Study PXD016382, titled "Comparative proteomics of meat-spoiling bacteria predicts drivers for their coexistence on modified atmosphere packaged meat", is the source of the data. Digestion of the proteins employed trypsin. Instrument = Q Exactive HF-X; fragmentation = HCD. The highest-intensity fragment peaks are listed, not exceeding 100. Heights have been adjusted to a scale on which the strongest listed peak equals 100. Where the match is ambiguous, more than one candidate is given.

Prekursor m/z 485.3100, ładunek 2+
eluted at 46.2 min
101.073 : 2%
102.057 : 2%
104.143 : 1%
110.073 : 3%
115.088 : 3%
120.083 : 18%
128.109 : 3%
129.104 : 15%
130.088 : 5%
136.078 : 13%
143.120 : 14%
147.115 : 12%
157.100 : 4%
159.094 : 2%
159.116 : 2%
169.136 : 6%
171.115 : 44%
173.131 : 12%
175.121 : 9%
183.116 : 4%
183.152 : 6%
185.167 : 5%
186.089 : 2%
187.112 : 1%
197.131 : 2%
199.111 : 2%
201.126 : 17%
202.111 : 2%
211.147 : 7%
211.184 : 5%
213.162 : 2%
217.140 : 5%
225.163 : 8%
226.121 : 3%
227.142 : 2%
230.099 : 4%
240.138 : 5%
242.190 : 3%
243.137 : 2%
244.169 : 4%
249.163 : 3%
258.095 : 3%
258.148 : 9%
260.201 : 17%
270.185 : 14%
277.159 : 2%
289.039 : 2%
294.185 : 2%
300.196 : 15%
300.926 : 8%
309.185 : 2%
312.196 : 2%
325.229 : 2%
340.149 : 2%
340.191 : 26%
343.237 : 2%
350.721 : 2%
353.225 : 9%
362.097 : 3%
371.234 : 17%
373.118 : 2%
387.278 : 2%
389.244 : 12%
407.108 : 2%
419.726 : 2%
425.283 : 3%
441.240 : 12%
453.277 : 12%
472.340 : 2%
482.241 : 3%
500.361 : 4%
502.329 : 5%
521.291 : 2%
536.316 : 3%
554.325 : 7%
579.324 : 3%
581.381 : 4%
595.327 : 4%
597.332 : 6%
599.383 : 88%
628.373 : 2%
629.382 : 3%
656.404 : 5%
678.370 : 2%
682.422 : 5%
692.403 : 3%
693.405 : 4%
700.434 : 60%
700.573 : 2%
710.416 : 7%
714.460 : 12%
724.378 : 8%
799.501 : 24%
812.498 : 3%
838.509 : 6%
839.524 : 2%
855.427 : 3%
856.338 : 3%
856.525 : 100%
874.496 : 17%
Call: IGVTPIEIK
Certainty: secure, 99%
Modified residues: none; Theoretical neutral mass: 968.5906 Da; Precursor mass error: +15.3 ppm; Explained intensity: 71%; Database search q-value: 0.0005; Neutral mass: 968.605 Da; Stretches of unproven order: none
Marked peaks: y8+ 856.525, y5+ 599.383, y6+ 700.434, b2+ 171.115, internal PIE 340.191, y7+ 799.501, b4+ 371.234, y2+ 260.201, internal VT 201.126, y5++ 300.196, y1-H2O+ 129.104, a2+ 143.120, b3+ 270.185, internal TPIE 441.240, y1+ 147.115, y3+ 389.244, internal VT-CO 173.131, internal PIEI 453.277, b4-H2O+ 353.225, internal GVT 258.148, b7+ 710.416, internal PI 211.147, internal PI-CO 183.152, y8-H2O+ 838.509, y4+ 502.329, internal GVT-H2O 240.138, y1-NH3+ 130.088, y6-H2O+ 682.422, internal GV 157.100, internal VT-H2O 183.116, a3+ 242.190, b7-H2O+ 692.403, internal TPI 312.196, internal IE 243.137, a4+ 343.237, E immonium 102.057, y6++ 350.721, internal TP 199.111, internal TPI-H2O 294.185